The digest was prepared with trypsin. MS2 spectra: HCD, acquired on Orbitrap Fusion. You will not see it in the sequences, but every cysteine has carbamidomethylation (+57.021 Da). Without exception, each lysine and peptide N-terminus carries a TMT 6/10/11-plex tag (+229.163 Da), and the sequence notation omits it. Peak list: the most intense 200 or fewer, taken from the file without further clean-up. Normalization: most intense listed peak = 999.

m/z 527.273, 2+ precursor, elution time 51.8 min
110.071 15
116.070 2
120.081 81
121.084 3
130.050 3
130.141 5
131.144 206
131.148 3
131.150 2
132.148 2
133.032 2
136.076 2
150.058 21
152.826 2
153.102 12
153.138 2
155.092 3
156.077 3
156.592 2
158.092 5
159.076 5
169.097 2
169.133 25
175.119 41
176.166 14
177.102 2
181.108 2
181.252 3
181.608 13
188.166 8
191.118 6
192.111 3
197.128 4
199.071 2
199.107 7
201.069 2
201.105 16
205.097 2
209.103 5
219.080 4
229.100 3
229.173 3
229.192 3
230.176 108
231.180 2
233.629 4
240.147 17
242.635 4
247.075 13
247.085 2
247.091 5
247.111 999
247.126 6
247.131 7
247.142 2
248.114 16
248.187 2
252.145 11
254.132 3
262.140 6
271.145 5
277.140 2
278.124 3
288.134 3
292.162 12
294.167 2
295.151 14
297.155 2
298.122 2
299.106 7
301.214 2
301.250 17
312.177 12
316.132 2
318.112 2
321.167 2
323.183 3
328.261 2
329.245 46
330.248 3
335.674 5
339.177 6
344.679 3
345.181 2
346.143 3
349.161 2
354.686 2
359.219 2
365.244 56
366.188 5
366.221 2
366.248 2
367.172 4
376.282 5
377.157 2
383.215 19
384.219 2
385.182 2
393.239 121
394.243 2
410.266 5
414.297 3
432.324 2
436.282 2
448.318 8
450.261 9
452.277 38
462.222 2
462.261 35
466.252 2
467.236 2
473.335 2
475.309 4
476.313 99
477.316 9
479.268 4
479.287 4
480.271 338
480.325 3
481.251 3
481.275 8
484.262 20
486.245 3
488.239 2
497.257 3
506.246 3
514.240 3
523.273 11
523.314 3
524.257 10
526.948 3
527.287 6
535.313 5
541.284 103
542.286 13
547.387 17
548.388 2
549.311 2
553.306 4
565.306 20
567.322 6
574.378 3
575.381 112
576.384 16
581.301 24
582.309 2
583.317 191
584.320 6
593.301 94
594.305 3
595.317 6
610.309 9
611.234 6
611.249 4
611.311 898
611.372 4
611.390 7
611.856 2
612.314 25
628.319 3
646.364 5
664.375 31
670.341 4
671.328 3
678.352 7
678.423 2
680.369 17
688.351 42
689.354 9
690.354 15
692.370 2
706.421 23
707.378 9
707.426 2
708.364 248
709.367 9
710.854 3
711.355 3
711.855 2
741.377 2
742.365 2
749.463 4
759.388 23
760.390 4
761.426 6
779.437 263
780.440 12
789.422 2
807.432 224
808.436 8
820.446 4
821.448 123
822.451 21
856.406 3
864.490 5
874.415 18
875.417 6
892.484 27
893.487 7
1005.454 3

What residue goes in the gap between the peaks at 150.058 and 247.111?
The peaks are 97.053 apart, matching proline (P) with residue mass 97.053.

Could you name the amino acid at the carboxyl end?
M, that is, methionine.

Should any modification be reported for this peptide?
None.

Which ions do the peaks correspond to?
130.141 -> reporter, 131.144 -> reporter, 131.148 -> reporter, 131.150 -> reporter, 132.148 -> reporter iso1, 136.076 -> Imm-Y, 150.058 -> y1, 169.133 -> int PV-CO, 197.128 -> int PV, 201.069 -> int SM-H2O, 219.080 -> int SM, 229.100 -> y2-H2O, 247.111 -> y2, 365.244 -> a1, 366.248 -> a1 iso1, 393.239 -> b1, 394.243 -> b1 iso1, 452.277 -> a2, 462.261 -> b2-H2O, 480.271 -> b2, 481.275 -> b2 iso1, 583.317 -> a3, 584.320 -> a3 iso1, 593.301 -> b3-H2O, 594.305 -> b3-H2O iso1, 611.311 -> b3, 680.369 -> a4, 690.354 -> b4-H2O, 708.364 -> b4, 709.367 -> b4 iso1, 779.437 -> a5, 780.440 -> a5 iso1, 789.422 -> b5-H2O, 807.432 -> b5, 808.436 -> b5 iso1

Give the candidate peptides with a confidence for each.
YSMPVPM
Probability: 0.98

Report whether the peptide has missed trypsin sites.
No missed sites.

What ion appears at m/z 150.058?
m/z 150.058 represents y1, namely the last residue (M), charge 1+.